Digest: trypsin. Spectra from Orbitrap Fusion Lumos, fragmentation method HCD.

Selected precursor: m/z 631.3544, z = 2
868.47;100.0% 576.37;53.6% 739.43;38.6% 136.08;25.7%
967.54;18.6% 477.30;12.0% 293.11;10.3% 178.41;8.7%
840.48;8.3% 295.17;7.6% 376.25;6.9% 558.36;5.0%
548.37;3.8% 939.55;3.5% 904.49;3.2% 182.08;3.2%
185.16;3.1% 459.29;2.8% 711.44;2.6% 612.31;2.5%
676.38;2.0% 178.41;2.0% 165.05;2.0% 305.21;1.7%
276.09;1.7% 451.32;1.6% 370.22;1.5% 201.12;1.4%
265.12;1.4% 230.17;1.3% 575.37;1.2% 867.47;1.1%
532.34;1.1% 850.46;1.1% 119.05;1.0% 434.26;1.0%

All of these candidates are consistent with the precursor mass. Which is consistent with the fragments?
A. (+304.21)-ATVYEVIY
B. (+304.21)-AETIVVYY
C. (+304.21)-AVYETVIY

Candidate A. Matched b and y ions per candidate: 8 for A, 2 for B and 5 for C.

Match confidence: very high, 99%
Matched peaks:
| m/z | ion |
|---|---|
| 182.08 | y1 |
| 295.17 | y2 |
| 376.25 | b1 |
| 477.30 | b2 |
| 576.37 | b3 |
| 739.43 | b4 |
| 868.47 | b5 |
| 967.54 | b6 |
| 459.29 | b2-18 |
| 558.36 | b3-18 |
| 850.46 | b5-18 |
| 548.37 | a3 |
| 711.44 | a4 |
| 840.48 | a5 |
| 939.55 | a6 |
| 201.12 | internal-TV |
| 265.12 | internal-YE-28 |
| 293.11 | internal-YE |
| 136.08 | immonium Y |
| 305.21 | tag ion |